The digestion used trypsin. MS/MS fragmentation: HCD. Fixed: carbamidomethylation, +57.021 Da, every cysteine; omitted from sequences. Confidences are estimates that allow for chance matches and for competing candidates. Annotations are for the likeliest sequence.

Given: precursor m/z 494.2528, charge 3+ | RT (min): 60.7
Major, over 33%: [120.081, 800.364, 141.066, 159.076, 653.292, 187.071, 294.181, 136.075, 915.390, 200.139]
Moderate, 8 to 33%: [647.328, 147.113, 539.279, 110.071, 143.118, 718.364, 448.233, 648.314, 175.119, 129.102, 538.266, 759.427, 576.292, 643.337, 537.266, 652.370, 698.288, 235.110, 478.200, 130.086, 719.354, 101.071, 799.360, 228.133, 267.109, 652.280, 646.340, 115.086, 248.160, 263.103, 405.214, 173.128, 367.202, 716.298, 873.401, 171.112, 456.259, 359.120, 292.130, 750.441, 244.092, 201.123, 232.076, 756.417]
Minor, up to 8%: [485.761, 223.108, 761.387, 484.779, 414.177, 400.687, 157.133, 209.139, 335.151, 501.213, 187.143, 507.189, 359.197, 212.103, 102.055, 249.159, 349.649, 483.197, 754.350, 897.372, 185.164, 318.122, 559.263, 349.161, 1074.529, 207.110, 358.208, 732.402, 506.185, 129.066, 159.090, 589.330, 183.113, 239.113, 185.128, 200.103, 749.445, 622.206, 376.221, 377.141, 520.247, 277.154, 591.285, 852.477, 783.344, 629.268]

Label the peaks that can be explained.
147.113 y1
248.160 y2
376.221 y3
539.279 y4
652.370 y5
852.477 y7
267.109 b2
414.177 b3
501.213 b4
629.268 b5
716.298 b6
129.102 y1-H2O
130.086 y1-NH3
358.208 y3-H2O
359.197 y3-NH3
483.197 b4-H2O
698.288 b6-H2O
349.649 b6-H2O^2+
239.113 a2
405.214 int. IYQ
101.071 Q immonium
102.055 E immonium
110.071 H immonium
120.081 F immonium
136.075 Y immonium

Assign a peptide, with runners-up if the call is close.
HEFSQSIIYQTK (secure)

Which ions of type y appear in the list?
y1, y2, y3, y4, y5 and y7.

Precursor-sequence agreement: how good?
The calculated m/z is 494.2525, so the error is +0.5 ppm.